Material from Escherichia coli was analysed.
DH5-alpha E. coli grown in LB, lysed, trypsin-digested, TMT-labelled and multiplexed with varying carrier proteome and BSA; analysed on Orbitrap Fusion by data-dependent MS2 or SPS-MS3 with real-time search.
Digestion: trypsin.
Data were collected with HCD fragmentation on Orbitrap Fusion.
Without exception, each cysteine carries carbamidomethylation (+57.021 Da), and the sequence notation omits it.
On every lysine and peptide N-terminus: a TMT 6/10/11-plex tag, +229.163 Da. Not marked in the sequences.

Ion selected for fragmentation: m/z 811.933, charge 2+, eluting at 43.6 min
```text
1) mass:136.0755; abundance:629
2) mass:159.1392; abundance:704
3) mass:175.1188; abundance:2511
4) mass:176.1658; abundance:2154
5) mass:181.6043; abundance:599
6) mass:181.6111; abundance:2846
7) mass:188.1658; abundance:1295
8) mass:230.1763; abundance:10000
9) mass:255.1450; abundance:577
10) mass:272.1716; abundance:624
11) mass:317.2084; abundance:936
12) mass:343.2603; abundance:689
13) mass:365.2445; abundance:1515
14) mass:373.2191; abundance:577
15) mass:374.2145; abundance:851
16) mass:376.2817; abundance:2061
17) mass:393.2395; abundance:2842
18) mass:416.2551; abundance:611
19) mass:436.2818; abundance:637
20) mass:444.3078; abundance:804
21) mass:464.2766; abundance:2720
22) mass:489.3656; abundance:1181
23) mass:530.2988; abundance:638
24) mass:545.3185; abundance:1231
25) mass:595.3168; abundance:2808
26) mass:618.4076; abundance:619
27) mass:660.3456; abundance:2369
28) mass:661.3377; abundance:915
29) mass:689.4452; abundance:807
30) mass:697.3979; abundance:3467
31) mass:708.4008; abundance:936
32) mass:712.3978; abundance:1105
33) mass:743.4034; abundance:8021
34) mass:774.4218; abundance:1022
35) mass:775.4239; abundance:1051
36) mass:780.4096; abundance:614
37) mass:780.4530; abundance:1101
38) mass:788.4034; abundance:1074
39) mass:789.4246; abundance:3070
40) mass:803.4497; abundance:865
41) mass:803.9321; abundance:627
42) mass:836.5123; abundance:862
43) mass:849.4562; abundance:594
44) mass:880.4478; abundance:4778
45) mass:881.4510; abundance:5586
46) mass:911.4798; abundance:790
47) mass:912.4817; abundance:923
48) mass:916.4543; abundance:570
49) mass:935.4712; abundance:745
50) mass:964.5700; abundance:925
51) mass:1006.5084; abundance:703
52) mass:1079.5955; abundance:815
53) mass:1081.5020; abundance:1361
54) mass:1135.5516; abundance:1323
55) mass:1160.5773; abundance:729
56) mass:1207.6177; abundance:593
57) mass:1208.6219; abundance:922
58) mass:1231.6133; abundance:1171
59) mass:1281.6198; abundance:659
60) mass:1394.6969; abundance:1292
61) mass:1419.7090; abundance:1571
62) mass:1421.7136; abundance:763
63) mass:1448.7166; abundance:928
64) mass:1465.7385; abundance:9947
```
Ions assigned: {"175.1188": "y(1)", "255.1450": "y(2)-17", "272.1716": "y(2)", "373.2191": "y(3)", "416.2551": "b(1)", "530.2988": "b(2)", "595.3168": "y(10)-18(2+)", "661.3377": "b(3)", "712.3978": "y(6)", "774.4218": "b(4)", "849.4562": "y(7)", "911.4798": "b(5)", "1207.6177": "y(10)"}
ID: WNMLHPLETPR - highly likely
PTMs: only the fixed ones
Molecular formula: C71[13C]4H116N19[15N]O18S
Monoisotopic mass: 1621.8602 Da
Observed mass: 1621.851 Da
Stretches of unproven order: P6-E8